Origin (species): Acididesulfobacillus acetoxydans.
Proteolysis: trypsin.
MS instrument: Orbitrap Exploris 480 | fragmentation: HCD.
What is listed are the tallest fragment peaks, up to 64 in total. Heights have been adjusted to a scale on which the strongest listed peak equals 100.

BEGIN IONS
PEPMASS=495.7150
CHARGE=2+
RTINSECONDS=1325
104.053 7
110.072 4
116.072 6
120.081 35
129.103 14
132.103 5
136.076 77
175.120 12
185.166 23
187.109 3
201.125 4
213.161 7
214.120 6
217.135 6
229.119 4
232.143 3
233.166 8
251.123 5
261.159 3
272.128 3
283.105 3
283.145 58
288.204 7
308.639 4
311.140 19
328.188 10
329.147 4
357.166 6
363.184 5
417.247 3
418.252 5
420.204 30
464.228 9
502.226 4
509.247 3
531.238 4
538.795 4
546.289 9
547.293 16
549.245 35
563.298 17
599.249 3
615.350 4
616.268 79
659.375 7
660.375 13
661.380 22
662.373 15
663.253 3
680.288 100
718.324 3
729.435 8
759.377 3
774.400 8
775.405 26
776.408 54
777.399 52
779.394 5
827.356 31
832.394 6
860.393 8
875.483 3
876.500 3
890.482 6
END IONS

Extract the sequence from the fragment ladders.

The neutral mass is 989.415 Da for the 2+ precursor at m/z 495.7150.

From a start of water plus a proton (19.018), the y ions read from the C-terminal end:
y1 175.120: +156.102 = R
y2 232.143: +57.023 = G
y3 363.184: +131.041 = M
y4 420.204: +57.020 = G
y5 549.245: +129.041 = E
y6 680.288: +131.043 = M
y7 827.356: +147.068 = F
Whole peptide (MH+) minus the last y ion: 163.07 = Y

We match the spectrum to YFMEGMGR, calculated mass 989.410 Da.

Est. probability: 0.99
Peak identities: immonium M (104.053); immonium F (120.081); immonium Y (136.076); y1 (175.120); y2 (232.143); a2 (283.145); b2 (311.140); y3 (363.184); y4 (420.204); y5-H2O (531.238); y5 (549.245); y6 (680.288); y7 (827.356)
Probable co-eluting peptide: GGVDLEELR (2+), giving b3 (214.120); y2 (288.204); b4 (329.147); y3 (417.247); y4 (546.289); y5 (659.375); y6 (774.400)